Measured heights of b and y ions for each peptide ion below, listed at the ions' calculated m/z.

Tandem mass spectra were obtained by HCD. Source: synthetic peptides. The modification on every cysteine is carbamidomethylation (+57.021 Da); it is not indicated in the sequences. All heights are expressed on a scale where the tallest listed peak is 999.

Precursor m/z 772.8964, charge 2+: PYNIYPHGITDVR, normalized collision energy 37
<pre>
• (1284.670,84) [y11]
• (1170.627,103) [y10]
• (1057.542,333) [y9]
• (894.479,999) [y8]
• (797.426,88) [y7]
• (660.367,134) [y6]
• (488.250,149) [b4]
• (399.217,39) [y7^2]
• (375.166,933) [b3]
• (274.187,983) [y2]
• (261.123,290) [b2]
• (175.119,218) [y1]
</pre>

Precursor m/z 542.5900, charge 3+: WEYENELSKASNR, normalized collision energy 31
<pre>
• (1147.570,61) [y10]
• (1018.528,136) [y9]
• (904.485,85) [y8]
• (775.442,253) [y7]
• (720.342,548) [y12^2]
• (662.358,625) [y6]
• (655.820,999) [y11^2]
• (575.326,210) [y5]
• (574.289,302) [y10^2]
• (509.767,327) [y9^2]
• (452.746,52) [y8^2]
• (447.231,450) [y4]
• (388.225,62) [y7^2]
• (376.194,177) [y3]
• (331.683,88) [y6^2]
• (316.129,174) [b2]
• (289.162,12) [y2]
• (288.167,44) [y5^2]
• (175.119,58) [y1]
</pre>

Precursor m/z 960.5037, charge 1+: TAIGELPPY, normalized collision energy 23
<pre>
• (788.419,15) [y7]
• (682.377,51) [b7]
• (675.335,6) [y6]
• (585.324,106) [b6]
• (489.271,49) [y4]
• (472.240,47) [b5]
• (376.187,999) [y3]
• (343.198,3) [b4]
• (286.176,6) [b3]
• (279.134,15) [y2]
• (182.081,2) [y1]
• (173.092,2) [b2]
</pre>

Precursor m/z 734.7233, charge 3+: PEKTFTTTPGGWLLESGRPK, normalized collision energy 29
<pre>
• (1303.632,159) [b12]
• (1296.706,344) [y12]
• (1028.529,114) [b19^2]
• (988.534,256) [y18^2]
• (924.486,345) [y17^2]
• (906.457,379) [b8]
• (899.531,311) [y8]
• (873.962,266) [y16^2]
• (805.409,170) [b7]
• (800.428,297) [y15^2]
• (786.447,999) [y7]
• (708.862,147) [b13^2]
• (704.361,227) [b6]
• (699.380,201) [y13^2]
• (673.363,763) [y6]
• (652.320,202) [b12^2]
• (648.857,804) [y12^2]
• (600.330,72) [y11^2]
• (559.280,67) [b11^2]
• (544.320,508) [y5]
• (457.288,138) [y4]
• (456.245,106) [b4]
• (450.269,127) [y8^2]
• (393.727,102) [y7^2]
• (355.198,214) [b3]
• (244.166,205) [y2]
• (227.103,465) [b2]
• (147.113,287) [y1]
</pre>

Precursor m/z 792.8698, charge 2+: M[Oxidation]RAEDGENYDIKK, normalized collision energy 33
<pre>
• (1310.532,370) [b11]
• (1197.448,999) [b10]
• (1082.421,55) [b9]
• (966.489,200) [y8]
• (919.357,89) [b8]
• (805.315,146) [b7]
• (619.250,365) [b5]
• (599.227,191) [b10^2]
• (504.223,93) [b4]
• (503.319,90) [y4]
• (460.182,52) [b8^2]
• (388.292,409) [y3]
• (375.181,53) [b3]
• (275.208,620) [y2]
• (147.113,295) [y1]
</pre>

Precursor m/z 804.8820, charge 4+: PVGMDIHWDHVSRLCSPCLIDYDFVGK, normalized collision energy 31
<pre>
• (1287.594,105) [b11]
• (1234.080,150) [y20^2]
• (1141.041,129) [y19^2]
• (1083.527,219) [y18^2]
• (1074.482,119) [b18^2]
• (1069.556,112) [y9]
• (1040.489,238) [y26^3]
• (1007.467,685) [y25^3]
• (965.464,199) [y16^2]
• (956.472,327) [y8]
• (906.437,147) [y22^3]
• (868.742,146) [y21^3]
• (843.388,406) [y7]
• (830.389,134) [b21^3]
• (754.352,93) [b19^3]
• (750.360,153) [b7]
• (728.361,315) [y6]
• (716.657,186) [b18^3]
• (707.340,211) [y12^2]
• (630.963,72) [b16^3]
• (565.298,80) [y5]
• (526.237,206) [b9^2]
• (500.217,212) [b5]
• (450.271,333) [y4]
• (375.684,97) [b7^2]
• (303.203,400) [y3]
• (254.150,191) [b3]
• (204.134,999) [y2]
• (197.128,712) [b2]
• (147.113,280) [y1]
</pre>

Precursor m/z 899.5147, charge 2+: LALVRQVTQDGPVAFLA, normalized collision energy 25
<pre>
• (1595.890,74) [b15]
• (1500.817,7) [y14]
• (1448.822,266) [b14]
• (1401.749,42) [y13]
• (1377.785,314) [b13]
• (1278.716,8) [b12]
• (1181.664,483) [b11]
• (1124.642,332) [b10]
• (1018.520,38) [y10]
• (1009.615,257) [b9]
• (917.473,25) [y9]
• (881.557,183) [b8]
• (854.991,51) [b16^2]
• (798.449,240) [b15^2]
• (780.509,439) [b7]
• (724.915,999) [b14^2]
• (701.378,9) [y13^2]
• (689.396,919) [b13^2]
• (681.441,56) [b6]
• (674.387,67) [y7]
• (639.862,372) [b12^2]
• (617.366,87) [y6]
• (591.336,358) [b11^2]
• (562.825,36) [b10^2]
• (553.382,94) [b5]
• (505.311,6) [b9^2]
• (421.245,64) [y4]
• (397.281,26) [b4]
• (350.207,93) [y3]
• (298.213,67) [b3]
• (203.139,211) [y2]
• (185.128,42) [b2]
</pre>

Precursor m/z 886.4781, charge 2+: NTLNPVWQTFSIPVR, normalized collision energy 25
<pre>
• (1597.837,4) [b14]
• (1556.858,29) [y13]
• (1443.774,267) [y12]
• (1401.716,18) [b12]
• (1329.731,913) [y11]
• (1288.632,14) [b11]
• (1232.679,52) [y10]
• (1201.600,18) [b10]
• (1133.610,350) [y9]
• (1054.532,27) [b9]
• (953.484,37) [b8]
• (947.531,305) [y8]
• (825.425,69) [b7]
• (819.472,206) [y7]
• (778.933,23) [y13^2]
• (722.391,140) [y12^2]
• (718.425,137) [y6]
• (665.369,320) [y11^2]
• (639.346,109) [b6]
• (616.843,4) [y10^2]
• (571.356,165) [y5]
• (567.309,18) [y9^2]
• (540.278,39) [b5]
• (484.324,116) [y4]
• (443.225,482) [b4]
• (371.240,999) [y3]
• (329.182,322) [b3]
• (274.187,11) [y2]
• (216.098,481) [b2]
• (175.119,95) [y1]
</pre>

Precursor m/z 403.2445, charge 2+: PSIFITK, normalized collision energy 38
<pre>
• (708.429,200) [y6]
• (621.397,77) [y5]
• (558.329,13) [b5]
• (508.313,297) [y4]
• (445.245,177) [b4]
• (361.245,318) [y3]
• (298.176,401) [b3]
• (248.160,999) [y2]
• (185.092,482) [b2]
• (147.113,447) [y1]
</pre>

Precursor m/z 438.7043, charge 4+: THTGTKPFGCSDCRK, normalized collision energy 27
<pre>
• (1029.424,52) [y8]
• (882.356,148) [y7]
• (706.824,87) [y12^2]
• (678.313,37) [y11^2]
• (665.304,64) [y5]
• (645.283,142) [b12^2]
• (627.790,55) [y10^2]
• (626.326,44) [b6]
• (578.271,51) [y4]
• (563.742,999) [y9^2]
• (550.921,67) [y14^3]
• (515.216,352) [y8^2]
• (505.234,666) [y13^3]
• (498.231,111) [b5]
• (471.552,122) [y12^3]
• (463.245,100) [y3]
• (441.681,186) [y7^2]
• (413.171,45) [y6^2]
• (397.183,56) [b4]
• (376.164,753) [y9^3]
• (340.162,87) [b3]
• (289.639,28) [y4^2]
• (239.114,529) [b2]
• (232.126,402) [y3^2]
• (147.113,51) [y1]
</pre>

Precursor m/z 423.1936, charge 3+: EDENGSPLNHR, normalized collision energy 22
<pre>
• (636.358,387) [y5]
• (632.216,11) [b6]
• (569.765,135) [y10^2]
• (539.305,72) [y4]
• (512.252,401) [y9^2]
• (447.731,533) [y8^2]
• (426.221,204) [y3]
• (390.709,783) [y7^2]
• (374.119,8) [b3]
• (362.198,279) [y6^2]
• (318.682,999) [y5^2]
• (312.178,65) [y2]
• (270.156,12) [y4^2]
• (245.077,85) [b2]
• (213.614,8) [y3^2]
• (175.119,49) [y1]
</pre>